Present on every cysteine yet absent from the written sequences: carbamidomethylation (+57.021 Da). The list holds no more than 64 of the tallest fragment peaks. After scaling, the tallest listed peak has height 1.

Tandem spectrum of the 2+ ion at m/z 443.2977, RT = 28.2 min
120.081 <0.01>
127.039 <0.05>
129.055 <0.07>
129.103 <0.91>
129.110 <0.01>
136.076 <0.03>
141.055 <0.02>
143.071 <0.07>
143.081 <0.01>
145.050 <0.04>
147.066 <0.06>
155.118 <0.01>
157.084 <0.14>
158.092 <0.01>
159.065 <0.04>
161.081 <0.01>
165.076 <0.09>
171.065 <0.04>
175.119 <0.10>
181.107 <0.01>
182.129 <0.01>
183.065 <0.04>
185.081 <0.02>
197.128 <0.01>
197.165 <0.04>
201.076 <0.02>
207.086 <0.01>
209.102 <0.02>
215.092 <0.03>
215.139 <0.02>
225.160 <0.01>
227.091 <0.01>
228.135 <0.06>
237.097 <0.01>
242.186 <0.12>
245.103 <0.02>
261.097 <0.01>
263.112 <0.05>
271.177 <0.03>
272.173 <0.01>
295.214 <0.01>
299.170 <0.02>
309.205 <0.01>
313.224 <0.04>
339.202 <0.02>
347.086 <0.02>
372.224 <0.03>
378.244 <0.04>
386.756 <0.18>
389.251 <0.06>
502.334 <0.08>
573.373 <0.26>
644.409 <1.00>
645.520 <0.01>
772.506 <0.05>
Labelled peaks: {"y1": 175.119, "y3": 389.251, "y4": 502.334, "y5": 573.373, "y6": 644.409, "y7": 772.506, "y7++": 386.756, "b2": 242.186, "b3": 313.224, "y1-NH3": 158.092, "y2-NH3": 271.177, "y3-NH3": 372.224, "y7-NH3++": 378.244, "b2-NH3": 225.160, "b3-H2O": 295.214, "int. AA": 143.081, "int. IT-H2O": 197.128, "int. IT": 215.139}
Candidates:
  LKAAITIR - 99%
Formula: C40H76N12O10
Share of listed intensity explained: 50%
Backbone bonds with an ion: 6 of 7
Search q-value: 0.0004
From protein: ATP-binding cassette sub-family E member 1 (ABCE1, P61221)
Position in protein: 253-260
Observed mass: 884.581 Da
Residues the ladder does not order: T6-I7

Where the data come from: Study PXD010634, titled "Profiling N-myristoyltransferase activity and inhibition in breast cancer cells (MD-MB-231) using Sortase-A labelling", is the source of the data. Organism of origin: Homo sapiens. The study tests sortase A (SrtA) labelling of free N-terminal glycine proteins in whole-cell lysates as a readout of N-myristoyltransferase (NMT) inhibition. These runs come from the substrate-specificity experiment: lysates of MDA-MB-231 cells treated with the NMT inhibitor IMP-1088 were split and incubated with or without SrtA and biotinylated depsipeptide, then biotinylated peptides were enriched and identified. Sample details: strain: MDA-MB-231; material: cell lysate; treatment: IMP-1088 (NMT inhibitor); dose: 100 nM; time: 24 h; medium: low-glucose DMEM with 10% FBS; extract: no SrtA control, biotin peptide enrichment. The protease used was trypsin. MS2 spectra: HCD, acquired on Q Exactive.